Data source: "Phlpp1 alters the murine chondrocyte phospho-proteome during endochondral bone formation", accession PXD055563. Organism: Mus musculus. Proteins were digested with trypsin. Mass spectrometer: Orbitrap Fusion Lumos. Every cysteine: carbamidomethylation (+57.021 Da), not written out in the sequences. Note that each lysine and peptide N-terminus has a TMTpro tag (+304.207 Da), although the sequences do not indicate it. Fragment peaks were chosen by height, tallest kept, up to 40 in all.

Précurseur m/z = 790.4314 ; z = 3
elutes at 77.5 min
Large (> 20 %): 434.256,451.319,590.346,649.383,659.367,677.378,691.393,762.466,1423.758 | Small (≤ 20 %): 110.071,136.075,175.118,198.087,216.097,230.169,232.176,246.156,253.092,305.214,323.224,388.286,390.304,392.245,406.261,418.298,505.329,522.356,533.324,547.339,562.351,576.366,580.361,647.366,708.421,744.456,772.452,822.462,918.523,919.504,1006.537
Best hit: SLADVESQVSVQNQEK
ID confidence: 0.99
Modified residues: only the fixed ones
Formula: C88[13C]14H171N23[15N]4O36
Error: -0.3 ppm
Matched intensity: 25%
Bond coverage: 10 of 15
Source protein: Golgb1 protein (Golgb1, B2RWW2)
Protein's organism: Mus musculus
Annotation: tag ion (305.214), b1 (392.245), y1 (451.319), b2 (505.329), y2-H2O (562.351), b3 (576.366), y2 (580.361), b4 (691.393), y3 (708.421), b5-H2O (772.452), y4 (822.462), b6 (919.504), b7 (1006.537)